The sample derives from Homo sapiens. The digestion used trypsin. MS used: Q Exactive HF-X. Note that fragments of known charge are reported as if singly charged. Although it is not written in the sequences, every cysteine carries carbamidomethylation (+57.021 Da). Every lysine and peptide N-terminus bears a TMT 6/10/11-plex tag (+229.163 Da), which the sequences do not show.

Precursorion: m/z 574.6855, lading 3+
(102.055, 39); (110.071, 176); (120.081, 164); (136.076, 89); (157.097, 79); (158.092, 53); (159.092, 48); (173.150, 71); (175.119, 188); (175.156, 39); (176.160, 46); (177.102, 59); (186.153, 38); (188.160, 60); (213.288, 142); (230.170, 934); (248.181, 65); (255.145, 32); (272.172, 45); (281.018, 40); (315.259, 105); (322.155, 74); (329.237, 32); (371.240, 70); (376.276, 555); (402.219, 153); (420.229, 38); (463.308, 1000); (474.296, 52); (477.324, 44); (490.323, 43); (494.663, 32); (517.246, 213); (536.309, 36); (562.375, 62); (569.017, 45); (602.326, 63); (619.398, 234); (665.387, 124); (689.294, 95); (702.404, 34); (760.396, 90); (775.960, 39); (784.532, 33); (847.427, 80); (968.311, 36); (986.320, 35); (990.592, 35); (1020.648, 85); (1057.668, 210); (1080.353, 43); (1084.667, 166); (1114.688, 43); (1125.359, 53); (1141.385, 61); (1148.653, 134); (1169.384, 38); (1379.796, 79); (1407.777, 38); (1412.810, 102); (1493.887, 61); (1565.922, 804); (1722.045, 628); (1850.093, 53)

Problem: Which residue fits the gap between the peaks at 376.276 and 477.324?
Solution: With a residue mass of 101.048, threonine (T) matches the gap of 101.048.

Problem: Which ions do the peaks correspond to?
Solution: 376.276 y1 +K, 477.324 y2 +T, 665.387 y4 +GM, 1379.796 y8, 1057.668 b5, 1114.688 b6 +G, 463.308 b4-NH3 2+, 315.259 a1, 569.017 parent-NH3 3+, 1722.045 parent, 102.055 Imm-E, 230.170 cleaved tag

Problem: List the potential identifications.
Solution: {"LLKEDGMTK": "high"}

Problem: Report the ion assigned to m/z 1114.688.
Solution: That peak, m/z 1114.688, is b6: the first 6 residues (LLKEDG), charge 1+.

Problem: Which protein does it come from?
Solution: Zinc finger FYVE domain-containing protein 9 (ZFYVE9, O95405), residues 1353 to 1361.

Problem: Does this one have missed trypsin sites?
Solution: 1 found, after K3.